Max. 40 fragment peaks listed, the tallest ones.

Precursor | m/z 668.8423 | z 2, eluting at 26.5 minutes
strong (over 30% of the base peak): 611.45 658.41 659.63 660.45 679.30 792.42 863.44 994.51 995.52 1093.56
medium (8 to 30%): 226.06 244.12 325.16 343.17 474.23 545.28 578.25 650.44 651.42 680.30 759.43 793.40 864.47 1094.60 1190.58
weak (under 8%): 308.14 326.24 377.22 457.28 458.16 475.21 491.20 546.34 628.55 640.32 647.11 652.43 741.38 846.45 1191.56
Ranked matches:
1) DKVMAITSNTEK: very high, 99%
Modified residues: none | Monoisotopic mass: 1335.6704 Da | Bonds covered: 10 of 11 | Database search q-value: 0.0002 | Source protein: Beta sliding clamp (dnaN, Q18C88)
Peak annotations:
- y3, 377.22
- y4, 491.20
- y5, 578.25
- y6, 679.30
- y7, 792.42
- y8, 863.44
- y9, 994.51
- y10, 1093.56
- y11++, 611.45
- b2, 244.12
- b3, 343.17
- b4, 474.23
- b5, 545.28
- b6, 658.41
- b7, 759.43
- b11, 1190.58
- b2-H2O, 226.06
- b3-H2O, 325.16
- b4-NH3, 457.28
- b6-H2O, 640.32
- b7-H2O, 741.38
- precursor-H2O++, 659.63
- b4 13C, 475.21
- b5 13C, 546.34
- y6 13C, 680.30
- y7 13C, 793.40
- y8 13C, 864.47
- y9 13C, 995.52
- y10 13C, 1094.60
- b11 13C, 1191.56

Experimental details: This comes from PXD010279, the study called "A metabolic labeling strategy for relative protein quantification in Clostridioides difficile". The sample derives from Clostridioides difficile 630. Enzyme: trypsin. Instrument: LTQ Orbitrap Velos; fragmentation: CID. Low-resolution MS/MS; allow 0.5 m/z on fragment masses.